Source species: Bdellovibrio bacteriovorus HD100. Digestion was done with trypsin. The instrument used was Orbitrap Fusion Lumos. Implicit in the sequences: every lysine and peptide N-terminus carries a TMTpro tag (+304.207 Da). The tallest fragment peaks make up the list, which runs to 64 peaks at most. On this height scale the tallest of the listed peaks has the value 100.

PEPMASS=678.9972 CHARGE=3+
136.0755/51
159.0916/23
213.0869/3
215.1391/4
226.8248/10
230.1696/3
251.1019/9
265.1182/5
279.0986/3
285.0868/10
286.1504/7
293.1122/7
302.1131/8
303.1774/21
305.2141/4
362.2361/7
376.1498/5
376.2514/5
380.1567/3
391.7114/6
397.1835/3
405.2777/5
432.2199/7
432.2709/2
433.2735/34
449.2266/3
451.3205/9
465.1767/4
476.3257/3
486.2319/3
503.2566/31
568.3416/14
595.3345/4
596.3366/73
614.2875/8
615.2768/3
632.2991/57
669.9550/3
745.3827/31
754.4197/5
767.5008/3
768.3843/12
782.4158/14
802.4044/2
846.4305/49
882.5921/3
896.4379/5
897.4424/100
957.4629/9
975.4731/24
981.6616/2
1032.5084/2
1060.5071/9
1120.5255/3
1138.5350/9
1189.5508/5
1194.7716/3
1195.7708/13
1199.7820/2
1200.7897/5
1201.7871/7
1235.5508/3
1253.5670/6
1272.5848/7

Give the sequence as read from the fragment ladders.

With a charge of 3+, the precursor at m/z 678.9972 amounts to 2033.970 Da as a neutral molecule.

Series: y; read from: C-terminus; start: water plus a proton (19.018):
y2 303.1774: +284.1596 = maybe Q + R; order not shown
y3 432.2199: +129.0425 = E
y4 503.2566: +71.0367 = A
y5 632.2991: +129.0425 = E
y6 745.3827: +113.0836 = L/I
y7 846.4305: +101.0478 = T
y8 975.4731: +129.0426 = E
y9 1138.5350: +163.0619 = Y
y10 1253.5670: +115.0320 = D
Difference between MH+ and the last y ion: 781.41 = an unassigned stretch

b series, N-terminal residue first, counted from a proton (1.007):
b1 362.2361: +361.2288 = G with the terminal +304.21
b2 433.2735: +71.0374 = A
b3 596.3366: +163.0631 = Y
b4 782.4158: +186.0792 = W
b5 897.4424: +115.0266 = D
b6 1060.5071: +163.0647 = Y
b7 1189.5508: +129.0437 = E

Together the steps give GAYWDYETLEAE<284.1596>, with each open stretch written as its mass. L is written for L/I.

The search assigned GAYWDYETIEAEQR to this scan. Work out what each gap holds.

QR accounts for the 284.1596 gap (calc. 284.160).
The peptide's calculated mass is 2033.966 Da.

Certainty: 0.99
Assigned peaks:
303.18  y2
432.22  y3
503.26  y4
632.30  y5
745.38  y6
846.43  y7
975.47  y8
1138.54  y9
1253.57  y10
362.24  b1
433.27  b2
596.34  b3
782.42  b4
897.44  b5
1060.51  b6
1189.55  b7
286.15  y2-NH3
486.23  y4-NH3
614.29  y5-H2O
615.28  y5-NH3
957.46  y8-H2O
1120.53  y9-H2O
1235.55  y10-H2O
1272.58  b8-H2O
405.28  a2
568.34  a3
754.42  a4
1032.51  a6
215.14  internal TI
251.10  internal DY-CO
265.12  internal YE-CO
279.10  internal DY
293.11  internal YE
302.11  internal WD
465.18  internal YWD
136.08  imm. Y
159.09  imm. W
305.21  tag ion